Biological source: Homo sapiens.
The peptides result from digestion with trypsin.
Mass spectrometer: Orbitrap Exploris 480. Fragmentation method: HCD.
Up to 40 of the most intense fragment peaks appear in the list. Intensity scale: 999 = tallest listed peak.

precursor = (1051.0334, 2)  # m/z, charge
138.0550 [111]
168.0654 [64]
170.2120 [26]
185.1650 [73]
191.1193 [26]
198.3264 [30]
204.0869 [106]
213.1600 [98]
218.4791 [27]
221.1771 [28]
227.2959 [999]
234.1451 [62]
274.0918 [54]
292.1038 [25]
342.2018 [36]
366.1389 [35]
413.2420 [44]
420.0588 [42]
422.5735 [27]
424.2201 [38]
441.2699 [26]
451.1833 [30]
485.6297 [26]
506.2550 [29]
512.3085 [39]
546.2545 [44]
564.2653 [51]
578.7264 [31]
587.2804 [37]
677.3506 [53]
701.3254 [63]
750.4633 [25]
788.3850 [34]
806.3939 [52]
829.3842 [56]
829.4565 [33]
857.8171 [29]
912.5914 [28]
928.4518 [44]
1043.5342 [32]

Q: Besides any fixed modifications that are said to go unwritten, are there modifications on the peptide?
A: Yes, the peptide carries oxidation to kynurenine on W16.

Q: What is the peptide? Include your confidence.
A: VLLDAGFTNELVQNYW(kyn)SK
Match probability: 0.90

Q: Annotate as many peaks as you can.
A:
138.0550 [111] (n/a)
168.0654 [64] (n/a)
170.2120 [26] (n/a)
185.1650 [73] (a2)
191.1193 [26] (n/a)
198.3264 [30] (n/a)
204.0869 [106] (n/a)
213.1600 [98] (b2)
218.4791 [27] (n/a)
221.1771 [28] (n/a)
227.2959 [999] (n/a)
234.1451 [62] (y2)
274.0918 [54] (n/a)
292.1038 [25] (n/a)
342.2018 [36] (n/a)
366.1389 [35] (n/a)
413.2420 [44] (n/a)
420.0588 [42] (n/a)
422.5735 [27] (n/a)
424.2201 [38] (y3)
441.2699 [26] (b4)
451.1833 [30] (n/a)
485.6297 [26] (n/a)
506.2550 [29] (n/a)
512.3085 [39] (b5)
546.2545 [44] (n/a)
564.2653 [51] (n/a)
578.7264 [31] (n/a)
587.2804 [37] (y4)
677.3506 [53] (n/a)
701.3254 [63] (y5)
750.4633 [25] (n/a)
788.3850 [34] (n/a)
806.3939 [52] (n/a)
829.3842 [56] (y6)
829.4565 [33] (n/a)
857.8171 [29] (n/a)
912.5914 [28] (n/a)
928.4518 [44] (y7)
1043.5342 [32] (n/a)

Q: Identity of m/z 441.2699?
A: What appears at m/z 441.2699 is b4, namely the first 4 residues (VLLD), charge 1+.

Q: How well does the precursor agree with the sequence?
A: Calc. m/z 1051.0337, error -0.2 ppm.

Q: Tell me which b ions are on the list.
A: b2, b4 and b5.